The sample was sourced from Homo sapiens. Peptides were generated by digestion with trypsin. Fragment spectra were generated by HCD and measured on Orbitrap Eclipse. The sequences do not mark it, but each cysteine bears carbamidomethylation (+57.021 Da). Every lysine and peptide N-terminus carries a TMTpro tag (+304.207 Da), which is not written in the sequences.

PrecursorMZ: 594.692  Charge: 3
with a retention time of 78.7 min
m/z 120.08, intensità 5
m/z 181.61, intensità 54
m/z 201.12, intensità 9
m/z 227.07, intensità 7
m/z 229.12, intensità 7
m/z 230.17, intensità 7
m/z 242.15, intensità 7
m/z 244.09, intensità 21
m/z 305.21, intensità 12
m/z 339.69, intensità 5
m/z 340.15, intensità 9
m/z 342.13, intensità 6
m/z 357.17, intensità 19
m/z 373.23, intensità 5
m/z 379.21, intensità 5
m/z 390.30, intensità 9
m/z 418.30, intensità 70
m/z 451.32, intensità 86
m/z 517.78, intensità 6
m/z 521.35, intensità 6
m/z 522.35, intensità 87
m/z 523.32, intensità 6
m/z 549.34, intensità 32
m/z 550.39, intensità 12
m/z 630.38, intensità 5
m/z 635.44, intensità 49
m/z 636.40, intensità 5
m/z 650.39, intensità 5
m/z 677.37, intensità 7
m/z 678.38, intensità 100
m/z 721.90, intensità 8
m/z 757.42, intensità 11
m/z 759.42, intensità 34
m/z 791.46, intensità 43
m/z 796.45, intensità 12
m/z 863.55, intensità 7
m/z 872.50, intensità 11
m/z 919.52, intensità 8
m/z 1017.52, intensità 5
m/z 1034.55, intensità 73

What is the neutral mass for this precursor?
1781.054 Da, found by subtracting 1.00728 from the m/z and multiplying the difference by 3.

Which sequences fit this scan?
IMELQDILAK
Conf.: 99%
Next best: n/a

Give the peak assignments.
{"int DI-CO": 201.12, "int DI": 229.12, "int LQ": 242.15, "int QD": 244.09, "intact tag": 305.21, "int LQD": 357.17, "a(1)": 390.30, "b(1)": 418.30, "y(1)": 451.32, "y(2)": 522.35, "b(2)": 549.34, "y(3)": 635.44, "a(3)": 650.39, "b(3)": 678.38, "b(4)": 791.46, "y(5)": 863.55, "b(5)": 919.52, "b(6)-NH3": 1017.52, "b(6)": 1034.55}

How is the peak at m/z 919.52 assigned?
The ion b(5) gives the peak at m/z 919.52; it corresponds to the first 5 residues (IMELQ), charge 1+.

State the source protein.
Protein kinase C-binding protein NELL2 (NELL2, Q99435), residues 241 to 250.

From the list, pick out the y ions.
y1, y2, y3 and y5.

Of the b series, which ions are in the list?
b1, b2, b3, b4, b5 and b6.